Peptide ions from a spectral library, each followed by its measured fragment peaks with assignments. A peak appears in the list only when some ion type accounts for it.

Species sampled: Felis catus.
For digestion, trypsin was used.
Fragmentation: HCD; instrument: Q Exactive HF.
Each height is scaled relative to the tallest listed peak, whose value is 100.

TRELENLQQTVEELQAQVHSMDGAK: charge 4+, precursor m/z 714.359
200.1393 <11> y2-H2O
201.1231 <25> y2-NH3
215.1396 <11> EL-CO internal
228.1334 <7> NL internal
229.1173 <8> VE internal
242.1509 <9> LQ internal
243.1325 <8> EL internal
259.0917 <12> EE internal
275.1705 <13> y3
500.2829 <18> b4
522.2515 <5> y10++
608.2678 <13> y6
629.3239 <24> b5
642.8182 <8> y12++
707.3372 <6> y13++
743.3672 <100> b6
745.3255 <45> y7
828.4501 <41> a7
844.3956 <12> y8
856.4482 <31> b7
972.4465 <9> y9
984.5020 <30> b8
1043.4844 <40> y10
Conf.: high, 99%

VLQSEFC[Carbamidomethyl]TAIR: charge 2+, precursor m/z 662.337
101.0710 <23> Imm-Q
120.0807 <41> Imm-F
175.1189 <65> y1
185.1644 <66> a2
213.1591 <39> b2
547.2573 <9> y9-H2O++
620.3151 <13> y5
767.3849 <50> y6
983.4590 <100> y8
1093.5076 <16> y9-H2O
1111.5178 <52> y9
Conf.: high, 99%